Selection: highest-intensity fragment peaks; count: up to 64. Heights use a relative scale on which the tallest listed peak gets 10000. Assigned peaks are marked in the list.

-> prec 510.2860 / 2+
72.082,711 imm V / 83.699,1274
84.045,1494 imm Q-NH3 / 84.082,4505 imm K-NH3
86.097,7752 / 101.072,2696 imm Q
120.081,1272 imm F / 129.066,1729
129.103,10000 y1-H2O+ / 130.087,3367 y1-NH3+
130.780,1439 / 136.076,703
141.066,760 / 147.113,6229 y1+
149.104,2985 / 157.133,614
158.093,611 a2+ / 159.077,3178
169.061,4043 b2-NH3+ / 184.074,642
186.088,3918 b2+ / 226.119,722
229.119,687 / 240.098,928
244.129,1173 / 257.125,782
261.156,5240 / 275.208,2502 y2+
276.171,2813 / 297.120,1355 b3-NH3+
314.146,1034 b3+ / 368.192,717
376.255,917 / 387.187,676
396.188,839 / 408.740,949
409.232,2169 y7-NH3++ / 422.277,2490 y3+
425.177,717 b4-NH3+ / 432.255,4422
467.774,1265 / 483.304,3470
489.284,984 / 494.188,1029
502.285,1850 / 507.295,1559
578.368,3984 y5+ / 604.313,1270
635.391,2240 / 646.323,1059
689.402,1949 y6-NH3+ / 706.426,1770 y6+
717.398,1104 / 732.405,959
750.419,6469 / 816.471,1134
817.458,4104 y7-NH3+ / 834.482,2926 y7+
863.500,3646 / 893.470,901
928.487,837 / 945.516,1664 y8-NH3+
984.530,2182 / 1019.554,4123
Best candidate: GQQQGVFKK
Chance of being right: 99%
Modifications: none
Monoisotopic mass: 1018.5560 Da
Precursor error: +1.4 ppm
Explained intensity: 46%
Stretches of unproven order: G1-Q2, G5-V6

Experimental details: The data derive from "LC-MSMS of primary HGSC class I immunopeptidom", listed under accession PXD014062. Biological source: Homo sapiens. The sample: material: ovarian tumor tissue; clinical group: high-grade serous ovarian carcinoma; extract: MHC class I immunoprecipitated peptides (W6/32). The analysis was done without digesting the sample with a protease. Which instrument? Q Exactive HF.